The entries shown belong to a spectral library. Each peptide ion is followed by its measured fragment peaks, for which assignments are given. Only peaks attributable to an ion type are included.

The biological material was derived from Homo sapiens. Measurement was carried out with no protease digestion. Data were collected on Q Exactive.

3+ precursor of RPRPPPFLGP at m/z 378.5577
120.080 2 imm(F)
173.092 30 y2
254.161 2 b2
342.701 1 b6-NH3++
393.236 1 b3-NH3
410.263 2 b3
490.287 5 b4-NH3
507.310 1 b4
587.340 3 b5-NH3
604.368 4 b5
692.387 1 int(PRPPPF)
701.417 10 b6
820.491 48 a7
831.460 11 b7-NH3
848.489 100 b7
933.578 76 a8
961.573 31 b8
990.598 26 a9
1001.571 5 b9-NH3
1018.592 71 b9
Conf.: 99%

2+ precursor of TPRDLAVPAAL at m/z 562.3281
132.102 5 y1
141.102 5 int(PA-CO)
169.097 17 int(PA)
203.139 9 y2
240.134 14 int(PAA)
274.176 1 y3
371.228 23 y4
626.361 1 a6
652.377 2 int(PRDLAV)
654.357 17 b6
725.429 28 a7
753.424 100 b7
921.514 26 b9
964.556 3 a10
992.551 12 b10
Conf.: 99%

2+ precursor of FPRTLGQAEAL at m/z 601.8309
132.102 17 y1
173.092 3 int(AE-CO)
183.077 2 int(AE-H2O)
201.087 12 int(AE)
203.139 23 y2
217.133 2 a2
254.160 1 int(PR)
272.125 5 int(AEA)
314.171 2 y3-H2O
491.754 2 b9-H2O++
527.773 2 b10-NH3++
587.364 3 a5
615.365 6 b5
653.371 7 int(PRTLGQ)
672.384 9 b6
772.450 13 a7
800.440 68 b7
843.484 30 a8
871.478 63 b8
972.523 26 a9
983.490 12 b9-NH3
1000.521 100 b9
1043.559 6 a10
1071.557 22 b10
Conf.: 99%

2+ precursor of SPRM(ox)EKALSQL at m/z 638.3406
242.150 3 y2-H2O
243.134 3 y2-NH3
260.161 3 y2
330.164 2 y3-NH3
347.192 4 y3
617.269 2 b5
681.366 2 b6-CH4SO
745.366 4 b6
752.405 2 b7-CH4SO
816.400 7 b7
865.487 8 b8-CH4SO
901.492 4 a8
929.486 18 b8
952.523 3 b9-CH4SO
988.523 2 a9
998.503 4 b9-H2O
1016.515 7 b9
1080.578 5 b10-CH4SO
1144.579 11 b10
1275.671 100 p
Conf.: 99%

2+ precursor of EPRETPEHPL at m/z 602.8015
132.102 1 y1
229.154 72 y2
235.118 2 int(HP)
254.161 6 int(PR)
348.203 2 y3-H2O
364.162 1 int(PEH)
366.214 3 y3
592.308 2 y5
595.282 1 b5-H2O
613.292 3 b5
710.347 11 b6
821.383 9 b7-H2O
839.386 45 b7
948.456 17 a8
958.442 21 b8-H2O
976.449 100 b8
1057.537 4 y9-H2O
1073.499 8 b9
1075.552 81 y9
Conf.: 99%